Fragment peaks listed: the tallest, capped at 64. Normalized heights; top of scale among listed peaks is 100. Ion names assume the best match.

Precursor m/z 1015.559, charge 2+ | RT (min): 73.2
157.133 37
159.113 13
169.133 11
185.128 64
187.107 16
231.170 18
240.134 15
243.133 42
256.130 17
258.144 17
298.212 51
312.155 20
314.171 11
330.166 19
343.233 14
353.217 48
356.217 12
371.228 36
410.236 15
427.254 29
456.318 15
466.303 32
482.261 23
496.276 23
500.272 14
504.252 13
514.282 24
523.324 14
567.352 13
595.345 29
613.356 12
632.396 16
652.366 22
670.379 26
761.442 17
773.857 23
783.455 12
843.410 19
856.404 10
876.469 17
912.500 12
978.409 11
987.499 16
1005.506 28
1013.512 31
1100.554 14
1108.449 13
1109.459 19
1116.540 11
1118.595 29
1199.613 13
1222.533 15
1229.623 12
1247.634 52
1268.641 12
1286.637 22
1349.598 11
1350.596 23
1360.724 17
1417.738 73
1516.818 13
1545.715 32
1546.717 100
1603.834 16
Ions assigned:
157.133  a2
159.113  internal-SV-CO
185.128  b2
187.107  internal-SV
231.170  y2
240.134  internal-EK-H2O
243.133  internal-LE
258.144  internal-EK
298.212  b3
312.155  internal-LES-H2O
330.166  internal-LES
356.217  internal-ILE
427.254  b4
496.276  b5-H2O
514.282  b5
595.345  b6-H2O
613.356  b6
632.396  y6
652.366  b7-H2O
670.379  b7
761.442  y7
783.455  b8
876.469  y8
912.500  b9
987.499  y9-H2O
1005.506  y9
1118.595  y10
1229.623  y11-H2O
1247.634  y11
1360.724  y12
1417.738  y13
1516.818  y14
1603.834  y15
Best hit: AILESVGIEIEDEKVSSVL 90%
Modified residues: none
Chemical formula: C89H152N20O33
Share of listed intensity explained: 56%
Bonds covered: 13 of 18
Protein match: Large ribosomal subunit protein P2A (RPP2A, P05319)
Termini: one end was not made by the enzyme
Order not shown by the fragments: A1-I2, K14-S17, V18-L19

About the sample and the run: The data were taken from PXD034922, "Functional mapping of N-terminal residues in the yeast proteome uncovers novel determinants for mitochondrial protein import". Species: Saccharomyces cerevisiae. The sample: strain: BY4741; material: cells; genotype: NAT3-protein A tagged; treatment: bait Nat3p (NatB); extract: IgG affinity purification of translating ribosomes (sel-TRAP). Protein cleavage by trypsin. Note that the data were acquired on Q Exactive with HCD fragmentation.